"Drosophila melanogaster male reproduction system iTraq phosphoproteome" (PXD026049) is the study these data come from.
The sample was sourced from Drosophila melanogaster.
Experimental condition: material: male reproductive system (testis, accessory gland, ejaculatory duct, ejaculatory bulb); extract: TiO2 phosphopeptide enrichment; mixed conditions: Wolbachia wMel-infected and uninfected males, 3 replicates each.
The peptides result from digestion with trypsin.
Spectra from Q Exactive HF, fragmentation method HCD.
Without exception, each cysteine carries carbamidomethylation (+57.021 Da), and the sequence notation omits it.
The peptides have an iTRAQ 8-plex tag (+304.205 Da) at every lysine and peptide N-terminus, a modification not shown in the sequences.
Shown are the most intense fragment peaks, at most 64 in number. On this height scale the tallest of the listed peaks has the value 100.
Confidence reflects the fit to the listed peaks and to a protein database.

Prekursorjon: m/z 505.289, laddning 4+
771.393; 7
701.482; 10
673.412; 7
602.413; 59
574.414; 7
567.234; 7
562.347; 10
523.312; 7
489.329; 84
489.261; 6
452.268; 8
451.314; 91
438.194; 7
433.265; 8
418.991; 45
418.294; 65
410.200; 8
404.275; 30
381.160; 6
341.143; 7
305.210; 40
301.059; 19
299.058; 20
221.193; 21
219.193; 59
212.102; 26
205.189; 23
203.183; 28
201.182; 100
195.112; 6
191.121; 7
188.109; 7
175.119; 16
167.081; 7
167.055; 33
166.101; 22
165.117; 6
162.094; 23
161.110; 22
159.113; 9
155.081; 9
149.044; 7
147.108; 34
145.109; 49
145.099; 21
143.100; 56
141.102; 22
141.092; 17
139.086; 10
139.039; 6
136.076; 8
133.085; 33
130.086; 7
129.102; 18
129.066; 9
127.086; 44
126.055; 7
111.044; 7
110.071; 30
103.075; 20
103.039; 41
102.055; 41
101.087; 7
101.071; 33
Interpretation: IALVPPNEEGDQK, strong
Modified residues: only the fixed ones
Explained intensity: 31%
Protein match: GH11711p (CG17093, Q9VKT1)
Residues: 209-221
Peak identities: 451.314 [y1 +K], 418.294 [b1 +I], 489.329 [b2 +A], 602.413 [b3 +L], 701.482 [b4 +V], 562.347 [y2-NH3], 574.414 [a3], 341.143 [internal PNE], 438.194 [internal PPNE], 567.234 [internal PPNEE], 101.071 [immonium Q], 102.055 [immonium E], 305.210 [cleaved tag]